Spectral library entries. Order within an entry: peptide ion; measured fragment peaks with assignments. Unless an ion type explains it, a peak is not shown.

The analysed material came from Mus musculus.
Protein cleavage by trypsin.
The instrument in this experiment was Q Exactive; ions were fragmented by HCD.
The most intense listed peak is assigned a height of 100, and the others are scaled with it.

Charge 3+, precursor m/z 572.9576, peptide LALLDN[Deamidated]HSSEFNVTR
120.080 78 imm(F)
157.133 100 a2
158.091 19 y1-NH3
175.118 89 y1
185.128 81 b2
276.166 13 y2
298.212 15 b3
368.118 13 internal DN[Deamidated]H
538.758 18 y9++
587.267 19 y10-H2O++
596.273 25 y10++
636.344 25 y5
653.785 26 y11++
765.384 13 y6
852.420 39 y7
939.450 99 y8
1076.506 15 y9
1306.561 15 y11
Assignment confidence: 99%